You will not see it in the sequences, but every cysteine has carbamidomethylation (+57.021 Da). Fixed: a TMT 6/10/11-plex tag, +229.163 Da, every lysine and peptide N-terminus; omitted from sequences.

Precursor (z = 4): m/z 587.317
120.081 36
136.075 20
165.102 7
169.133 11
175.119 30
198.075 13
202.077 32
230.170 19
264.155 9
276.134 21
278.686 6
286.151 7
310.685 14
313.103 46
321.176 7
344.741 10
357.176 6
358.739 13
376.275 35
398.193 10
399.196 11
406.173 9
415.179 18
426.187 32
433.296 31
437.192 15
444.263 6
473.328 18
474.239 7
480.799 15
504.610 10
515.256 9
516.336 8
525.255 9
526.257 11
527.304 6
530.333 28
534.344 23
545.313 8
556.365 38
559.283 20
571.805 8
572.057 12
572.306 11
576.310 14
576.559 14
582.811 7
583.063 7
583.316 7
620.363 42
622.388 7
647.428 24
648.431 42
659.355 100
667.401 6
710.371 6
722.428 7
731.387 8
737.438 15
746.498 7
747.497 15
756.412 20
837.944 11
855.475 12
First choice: KEPFVIVSDYIPGTER with a calcium ion in place of two protons (+37.947 Da) (unlocalised)
Probability: 0.40
Precursor neutral mass: 2345.239 Da
Ions assigned: y1+ 175.119, y5+ 559.283, b2++ 358.739, b4++ 480.799, b5++ 530.333, b9++ 756.412, b10++ 837.944, y2-H2O+ 286.151, precursor-H2O++++ 582.811, precursor-NH3++++ 583.063, Imm-F 120.081, Imm-Y 136.075, tag ion 230.170, precursor-NH3++++ M+1 583.316

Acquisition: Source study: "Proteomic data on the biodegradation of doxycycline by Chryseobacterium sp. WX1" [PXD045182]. organism=Chryseobacterium sp. P567. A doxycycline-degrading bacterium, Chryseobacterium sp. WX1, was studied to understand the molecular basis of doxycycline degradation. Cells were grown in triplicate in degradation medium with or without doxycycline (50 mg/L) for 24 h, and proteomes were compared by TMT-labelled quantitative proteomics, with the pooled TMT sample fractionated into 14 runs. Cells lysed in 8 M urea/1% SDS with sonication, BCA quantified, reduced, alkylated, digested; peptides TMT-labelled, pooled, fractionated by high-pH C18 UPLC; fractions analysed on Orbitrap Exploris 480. Sample conditions: strain: WX1; material: cells; time: 24 h; medium: doxycycline degradation medium. The proteins underwent trypsin digestion. The peptide ions were fragmented by HCD; the mass spectrometer was Orbitrap Exploris 480.